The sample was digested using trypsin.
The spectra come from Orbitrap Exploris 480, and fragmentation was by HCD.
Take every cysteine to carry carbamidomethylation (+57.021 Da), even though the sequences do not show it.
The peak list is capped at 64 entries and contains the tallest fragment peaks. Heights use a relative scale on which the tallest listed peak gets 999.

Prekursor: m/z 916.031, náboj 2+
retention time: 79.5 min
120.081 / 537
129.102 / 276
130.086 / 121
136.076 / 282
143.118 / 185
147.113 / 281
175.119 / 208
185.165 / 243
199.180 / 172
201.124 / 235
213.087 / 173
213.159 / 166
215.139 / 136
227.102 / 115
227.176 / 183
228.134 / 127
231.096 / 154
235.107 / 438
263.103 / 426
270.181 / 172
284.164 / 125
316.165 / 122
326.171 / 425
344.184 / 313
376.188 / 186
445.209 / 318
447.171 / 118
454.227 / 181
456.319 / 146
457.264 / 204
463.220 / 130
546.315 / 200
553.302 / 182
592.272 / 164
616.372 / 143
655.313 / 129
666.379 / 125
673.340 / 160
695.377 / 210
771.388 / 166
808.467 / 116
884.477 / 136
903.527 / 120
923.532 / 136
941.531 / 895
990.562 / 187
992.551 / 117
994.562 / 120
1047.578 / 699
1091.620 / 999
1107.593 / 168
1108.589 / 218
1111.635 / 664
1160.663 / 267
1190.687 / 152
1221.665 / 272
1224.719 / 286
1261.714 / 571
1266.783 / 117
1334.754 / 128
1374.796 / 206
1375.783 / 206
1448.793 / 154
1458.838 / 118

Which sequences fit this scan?
ETLLITLGSATSLGVVTR - 99%

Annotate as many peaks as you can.
175.119 is y1; 903.527 is y9; 990.562 is y10; 1047.578 is y11; 1160.663 is y12; 1261.714 is y13; 1374.796 is y14; 231.096 is b2; 344.184 is b3; 457.264 is b4; 213.087 is b2-18; 326.171 is b3-18; 270.181 is LGV internal

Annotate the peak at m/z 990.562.
Identity of m/z 990.562: y10 - the last 10 residues (SATSLGVVTR), charge 1+.

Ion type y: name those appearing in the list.
y1, y9, y10, y11, y12, y13 and y14.